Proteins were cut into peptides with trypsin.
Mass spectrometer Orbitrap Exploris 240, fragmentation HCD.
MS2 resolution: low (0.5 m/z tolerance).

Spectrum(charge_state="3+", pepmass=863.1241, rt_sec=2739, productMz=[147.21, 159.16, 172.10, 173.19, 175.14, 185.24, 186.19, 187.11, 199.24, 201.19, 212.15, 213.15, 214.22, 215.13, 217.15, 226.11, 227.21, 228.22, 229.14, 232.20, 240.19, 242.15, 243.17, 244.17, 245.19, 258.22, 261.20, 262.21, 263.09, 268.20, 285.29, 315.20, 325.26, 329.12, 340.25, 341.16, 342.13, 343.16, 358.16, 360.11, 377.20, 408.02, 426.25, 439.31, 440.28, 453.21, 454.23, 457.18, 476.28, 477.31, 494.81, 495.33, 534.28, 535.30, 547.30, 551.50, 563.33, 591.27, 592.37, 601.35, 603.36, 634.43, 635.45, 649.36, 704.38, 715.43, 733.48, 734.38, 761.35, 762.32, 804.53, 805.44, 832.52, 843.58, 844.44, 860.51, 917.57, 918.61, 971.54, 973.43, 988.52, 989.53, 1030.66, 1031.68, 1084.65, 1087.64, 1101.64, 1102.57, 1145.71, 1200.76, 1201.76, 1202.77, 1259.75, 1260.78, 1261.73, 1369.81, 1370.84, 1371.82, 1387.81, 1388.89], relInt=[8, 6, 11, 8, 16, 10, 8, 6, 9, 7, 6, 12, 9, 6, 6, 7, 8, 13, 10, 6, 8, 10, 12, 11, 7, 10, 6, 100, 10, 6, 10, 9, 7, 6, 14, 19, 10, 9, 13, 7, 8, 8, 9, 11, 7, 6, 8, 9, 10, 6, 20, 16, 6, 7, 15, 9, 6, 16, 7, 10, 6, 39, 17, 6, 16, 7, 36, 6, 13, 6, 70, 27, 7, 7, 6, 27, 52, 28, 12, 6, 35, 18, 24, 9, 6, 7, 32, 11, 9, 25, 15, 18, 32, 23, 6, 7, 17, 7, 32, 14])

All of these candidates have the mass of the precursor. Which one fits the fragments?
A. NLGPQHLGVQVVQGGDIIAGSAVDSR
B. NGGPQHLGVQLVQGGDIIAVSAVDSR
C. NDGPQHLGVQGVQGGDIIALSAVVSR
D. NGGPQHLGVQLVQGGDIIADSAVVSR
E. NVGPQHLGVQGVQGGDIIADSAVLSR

Answer: B
Matched b and y ions per candidate: 12 for A, 27 for B, 11 for C, 23 for D and 7 for E.

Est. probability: 99%
Explained peaks: 175.14 y1, 262.21 y2, 377.20 y3, 476.28 y4, 547.30 y5, 634.43 y6, 733.48 y7, 804.53 y8, 917.57 y9, 1030.66 y10, 1145.71 y11, 1202.77 y12, 1259.75 y13, 1387.81 y14, 172.10 b2, 454.23 b5, 591.27 b6, 704.38 b7, 761.35 b8, 860.51 b9, 988.52 b10, 494.81 b10(2+), 1101.64 b11, 551.50 b11(2+), 1200.76 b12, 715.43 y7-H2O, 1369.81 y14-H2O, 212.15 b3-NH3, 843.58 b9-NH3, 971.54 b10-NH3, 1084.65 b11-NH3, 201.19 a3, 426.25 a5, 563.33 a6, 832.52 a9, 592.37 b6 M+1, 635.45 y6 M+1, 734.38 y7 M+1, 762.32 b8 M+1, 805.44 y8 M+1, 918.61 y9 M+1, 989.53 b10 M+1, 1031.68 y10 M+1, 1102.57 b11 M+1, 1201.76 b12 M+1, 1260.78 y13 M+1, 1388.89 y14 M+1